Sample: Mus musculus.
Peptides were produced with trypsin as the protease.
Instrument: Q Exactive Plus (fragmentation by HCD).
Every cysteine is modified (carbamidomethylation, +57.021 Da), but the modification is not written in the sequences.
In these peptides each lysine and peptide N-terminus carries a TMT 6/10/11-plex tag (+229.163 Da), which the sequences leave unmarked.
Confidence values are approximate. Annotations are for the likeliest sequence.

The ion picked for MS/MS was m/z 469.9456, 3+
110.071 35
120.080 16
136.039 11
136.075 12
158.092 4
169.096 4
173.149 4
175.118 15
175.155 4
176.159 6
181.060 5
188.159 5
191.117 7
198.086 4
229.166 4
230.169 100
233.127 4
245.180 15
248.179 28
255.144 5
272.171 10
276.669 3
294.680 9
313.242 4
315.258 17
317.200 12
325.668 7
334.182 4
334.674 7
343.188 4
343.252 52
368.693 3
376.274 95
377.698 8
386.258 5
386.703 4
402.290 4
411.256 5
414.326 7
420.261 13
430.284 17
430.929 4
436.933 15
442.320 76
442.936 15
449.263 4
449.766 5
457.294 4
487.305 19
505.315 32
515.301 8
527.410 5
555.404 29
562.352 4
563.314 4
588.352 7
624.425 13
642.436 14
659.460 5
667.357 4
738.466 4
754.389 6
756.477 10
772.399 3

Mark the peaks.
y1 (376.274), y2 (505.315), b1 (343.252), b2 (442.320), b3 (555.404), b4 (642.436), b5 (756.477), y2-H2O (487.305), y3-CH4SO (588.352), b4-H2O (624.425), b5-H2O (738.466), a1 (315.258), a2 (414.326), a3 (527.410), cleaved tag (230.169)

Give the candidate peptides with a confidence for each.
IVLSNM(ox)EK
How sure: 99%
Alternative assignments: -

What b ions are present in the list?
b1, b2, b3, b4 and b5.

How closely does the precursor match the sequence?
The expected m/z is 469.9476, making the error -4.2 ppm.

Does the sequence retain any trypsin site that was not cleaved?
Count: 0.